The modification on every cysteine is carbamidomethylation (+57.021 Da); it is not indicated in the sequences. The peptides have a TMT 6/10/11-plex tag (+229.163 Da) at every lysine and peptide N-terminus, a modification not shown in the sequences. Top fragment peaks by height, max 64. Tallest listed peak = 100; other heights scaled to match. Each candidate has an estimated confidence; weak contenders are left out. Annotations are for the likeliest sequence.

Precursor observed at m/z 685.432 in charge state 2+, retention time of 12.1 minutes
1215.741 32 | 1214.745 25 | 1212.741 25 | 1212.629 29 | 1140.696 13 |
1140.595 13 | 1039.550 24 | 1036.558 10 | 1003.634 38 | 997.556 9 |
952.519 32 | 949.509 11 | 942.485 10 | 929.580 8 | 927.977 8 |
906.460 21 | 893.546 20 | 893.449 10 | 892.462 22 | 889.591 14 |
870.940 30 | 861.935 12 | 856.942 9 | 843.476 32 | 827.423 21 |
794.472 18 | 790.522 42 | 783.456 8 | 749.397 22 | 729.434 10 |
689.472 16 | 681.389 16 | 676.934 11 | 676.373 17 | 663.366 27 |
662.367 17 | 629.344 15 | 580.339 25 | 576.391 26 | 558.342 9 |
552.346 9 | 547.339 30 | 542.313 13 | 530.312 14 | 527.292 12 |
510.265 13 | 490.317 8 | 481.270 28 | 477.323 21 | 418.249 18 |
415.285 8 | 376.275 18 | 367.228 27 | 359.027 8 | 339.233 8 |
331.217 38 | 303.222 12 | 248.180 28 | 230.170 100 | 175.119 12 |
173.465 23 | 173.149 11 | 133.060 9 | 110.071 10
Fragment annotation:
376.28 → y1+ +K
477.32 → y2+ +T
576.39 → y3+ +V
689.47 → y4+ +I
790.52 → y5+ +T
889.59 → y6+ +V
1003.63 → y7+ +N
367.23 → b1+ +H
481.27 → b2+ +N
580.34 → b3+ +V
681.39 → b4+ +T
794.47 → b5+ +I
893.55 → b6+ +V
339.23 → a1+
552.35 → a3+
110.07 → imm H
230.17 → cleaved tag
Sequences that fit:
  HNVTIVTK (confidence 99%)
Modifications: only the fixed ones
Calculated monoisotopic mass: 1368.8495 Da
Bond coverage: 7 of 7
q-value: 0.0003
Species: Chaetomium thermophilum
Precursor neutral mass: 1368.849 Da
Order taken from the database: none
Looks chimeric with: TSPLTNPGPTR/2 at m/z 685.38, with y1+ 175.12, b2+ 418.25, y5+ 527.29, b5+ 729.43, b6+ 843.48, y9+ 952.52, b8+ 997.56, y10+ 1039.55

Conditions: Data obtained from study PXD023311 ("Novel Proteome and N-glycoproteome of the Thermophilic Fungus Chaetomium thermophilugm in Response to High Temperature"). Organism of origin: Thermochaetoides thermophila. enzyme=trypsin. The spectra come from Q Exactive Plus, and fragmentation was by HCD.